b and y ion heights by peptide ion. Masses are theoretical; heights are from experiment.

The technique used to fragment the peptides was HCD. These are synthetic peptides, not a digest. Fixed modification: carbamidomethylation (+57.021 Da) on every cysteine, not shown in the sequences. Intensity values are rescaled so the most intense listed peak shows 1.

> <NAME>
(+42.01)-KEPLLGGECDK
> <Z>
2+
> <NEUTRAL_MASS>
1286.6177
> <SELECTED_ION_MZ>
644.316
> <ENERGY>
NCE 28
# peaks
m=147.1128 i=0.040 <y1>
m=171.1128 i=0.230 <b1>
m=262.1397 i=0.030 <y2>
m=300.1554 i=0.480 <b2>
m=397.2082 i=0.010 <b3>
m=422.1704 i=0.060 <y3>
m=446.2157 i=0.010 <y8^2>
m=494.7420 i=0.190 <y9^2>
m=510.2922 i=0.040 <b4>
m=559.2634 i=0.040 <y10^2>
m=608.2344 i=0.070 <y5>
m=623.3763 i=0.070 <b5>
m=665.2559 i=0.530 <y6>
m=680.3978 i=0.010 <b6>
m=778.3400 i=0.240 <y7>
m=891.4241 i=0.080 <y8>
m=988.4768 i=1.000 <y9>
m=1117.5194 i=0.140 <y10>
m=1141.5194 i=0.030 <b10>

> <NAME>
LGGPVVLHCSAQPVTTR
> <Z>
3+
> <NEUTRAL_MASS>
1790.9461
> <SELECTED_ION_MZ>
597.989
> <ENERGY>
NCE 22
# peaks
m=171.1128 i=0.154 <b2>
m=287.1714 i=0.385 <y5^2>
m=546.2869 i=0.077 <b11^2>
m=573.3355 i=1.000 <y5>
m=578.7800 i=0.077 <y10^2>
m=610.3162 i=0.539 <b12^2>
m=635.3221 i=0.231 <y11^2>
m=684.8563 i=0.154 <y12^2>
m=701.3940 i=0.154 <y6>
m=782.9169 i=0.154 <y14^2>
m=811.4276 i=0.385 <y15^2>
m=839.9383 i=0.846 <y16^2>

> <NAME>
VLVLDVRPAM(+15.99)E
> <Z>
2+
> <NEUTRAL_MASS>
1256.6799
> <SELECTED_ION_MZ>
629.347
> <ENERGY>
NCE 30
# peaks
m=148.0604 i=0.040 <y1>
m=213.1598 i=1.000 <b2>
m=295.0958 i=0.040 <y2>
m=312.2282 i=0.290 <b3>
m=425.3122 i=0.020 <b4>
m=463.1857 i=0.110 <y4>
m=473.7368 i=0.020 <y8^2>
m=523.2710 i=0.010 <y9^2>
m=540.3392 i=0.030 <b5>
m=619.2868 i=0.130 <y5>
m=718.3552 i=0.340 <y6>
m=795.5087 i=0.080 <b7>
m=833.3822 i=0.500 <y7>
m=946.4662 i=0.580 <y8>
m=1045.5347 i=0.470 <y9>
m=1158.6188 i=0.030 <y10>

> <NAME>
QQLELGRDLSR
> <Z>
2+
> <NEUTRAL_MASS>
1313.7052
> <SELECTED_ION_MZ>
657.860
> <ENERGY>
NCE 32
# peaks
m=175.1190 i=0.870 <y1>
m=257.1244 i=0.220 <b2>
m=262.1510 i=0.100 <y2>
m=352.1959 i=0.060 <y6^2>
m=370.2085 i=0.070 <b3>
m=375.2350 i=1.000 <y3>
m=408.7379 i=0.340 <y7^2>
m=490.2620 i=0.150 <y4>
m=499.2511 i=0.080 <b4>
m=529.8013 i=0.140 <y9^2>
m=593.8306 i=0.150 <y10^2>
m=703.3846 i=0.040 <y6>
m=816.4686 i=0.080 <y7>
m=825.4577 i=0.050 <b7>
m=940.4847 i=0.800 <b8>
m=1053.5687 i=0.040 <b9>
m=1058.5953 i=0.100 <y9>
m=1140.6007 i=0.140 <b10>

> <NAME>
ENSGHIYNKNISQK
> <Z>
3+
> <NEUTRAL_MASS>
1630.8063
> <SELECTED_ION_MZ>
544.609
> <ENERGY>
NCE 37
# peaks
m=147.1128 i=0.580 <y1>
m=244.0928 i=0.050 <b2>
m=275.1714 i=0.230 <y2>
m=359.2163 i=0.030 <y6^2>
m=362.2034 i=1.000 <y3>
m=475.2875 i=0.550 <y4>
m=497.7694 i=0.110 <y8^2>
m=525.2052 i=0.110 <b5>
m=554.3115 i=0.040 <y9^2>
m=589.3304 i=0.770 <y5>
m=622.8409 i=0.120 <y10^2>
m=638.2892 i=0.130 <b6>
m=651.3517 i=0.060 <y11^2>
m=694.8677 i=0.240 <y12^2>
m=717.4254 i=0.180 <y6>
m=751.8892 i=0.110 <y13^2>
m=801.3526 i=0.090 <b7>
m=831.4683 i=0.200 <y7>
m=915.3955 i=0.060 <b8>
m=994.5316 i=0.400 <y8>
m=1107.6157 i=0.150 <y9>

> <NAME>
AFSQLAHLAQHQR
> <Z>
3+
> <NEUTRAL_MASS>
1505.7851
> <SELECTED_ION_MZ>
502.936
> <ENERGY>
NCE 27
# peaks
m=219.1128 i=0.110 <b2>
m=303.1775 i=0.010 <y2>
m=306.1448 i=0.010 <b3>
m=376.7117 i=0.010 <y6^2>
m=440.2365 i=0.030 <y3>
m=445.2412 i=0.060 <y7^2>
m=480.7597 i=0.090 <y8^2>
m=537.3018 i=0.120 <y9^2>
m=568.2950 i=0.040 <y4>
m=601.3311 i=0.070 <y10^2>
m=618.3246 i=0.020 <b6>
m=639.3322 i=0.060 <y5>
m=644.8471 i=1.000 <y11^2>
m=718.3813 i=0.080 <y12^2>
m=752.4162 i=0.040 <y6>
m=889.4751 i=0.040 <y7>
m=960.5122 i=0.020 <y8>